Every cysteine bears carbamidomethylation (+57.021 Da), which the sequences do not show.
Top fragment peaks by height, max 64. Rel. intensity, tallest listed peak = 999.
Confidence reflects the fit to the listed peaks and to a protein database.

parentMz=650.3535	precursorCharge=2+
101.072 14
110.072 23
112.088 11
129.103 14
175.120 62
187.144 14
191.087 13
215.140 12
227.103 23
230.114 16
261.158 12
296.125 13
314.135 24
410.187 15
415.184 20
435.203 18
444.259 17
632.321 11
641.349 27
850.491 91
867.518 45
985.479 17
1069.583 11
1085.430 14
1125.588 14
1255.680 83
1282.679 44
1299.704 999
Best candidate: [+42.0106]-TTSTPAVRPATR 90%
Formula: C54H94N18O19
Calculated mass: 1298.6943 Da
Bond coverage: 3 of 11
From protein: Mycothiol acetyltransferase (mshD3, A0ABY3Z2J4)
Neutral mass: 1298.692 Da
Interpreted peaks: 112.088 imm(R-NH3) | 175.120 y(1) | 227.103 b(2)-H2O | 314.135 b(3)-H2O | 415.184 b(4)-H2O | 444.259 y(4) | 641.349 parent-H2O++ | 850.491 y(8)-NH3 | 867.518 y(8) | 1125.588 b(11) | 1299.704 parent

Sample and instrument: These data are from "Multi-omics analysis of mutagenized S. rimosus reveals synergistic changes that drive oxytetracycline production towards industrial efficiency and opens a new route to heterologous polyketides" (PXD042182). This one is from Streptomyces rimosus subsp. rimosus. Experimental condition: material: cells. For digestion, trypsin was used. MS used: Q Exactive HF. Fragment m/z values are singly charged equivalents where a charge could be assigned, and as recorded otherwise.